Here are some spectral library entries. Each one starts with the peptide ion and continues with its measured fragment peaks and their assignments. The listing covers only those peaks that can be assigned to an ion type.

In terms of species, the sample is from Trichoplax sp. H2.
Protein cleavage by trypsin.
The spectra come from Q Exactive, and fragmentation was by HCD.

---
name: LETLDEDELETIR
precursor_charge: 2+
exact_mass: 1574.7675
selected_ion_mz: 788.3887
MZ: [175.119,215.139,229.119,243.133,326.170,330.165,344.181,389.248,518.289,760.421,875.440,1004.483,1119.503,1232.615,1333.644]
RelativeIntensity: [17,91,11,100,49,12,42,15,20,22,20,17,92,41,58]
label: ["y1","a2","int. LD","b2","b3-H2O","int. TLD","b3","y3","y4","y6","y7","y8","y9","y10","y11"]
Estimated confidence: firm

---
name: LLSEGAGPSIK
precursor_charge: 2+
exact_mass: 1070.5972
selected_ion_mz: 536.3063
MZ: [84.045,84.081,86.097,102.055,129.102,130.086,147.113,173.128,189.088,199.180,201.123,217.082,227.175,444.282,501.299,572.339,629.362,845.435]
RelativeIntensity: [3,11,100,3,22,5,10,2,3,53,2,2,16,2,5,3,14,24]
label: ["E-H2O immonium","K-NH3 immonium","L/I immonium","E immonium","y1-H2O","y1-NH3","y1","int. LS-CO","int. SE-CO","a2","int. LS","int. SE","b2","y4","y5","y6","y7","y9"]
Estimated confidence: firm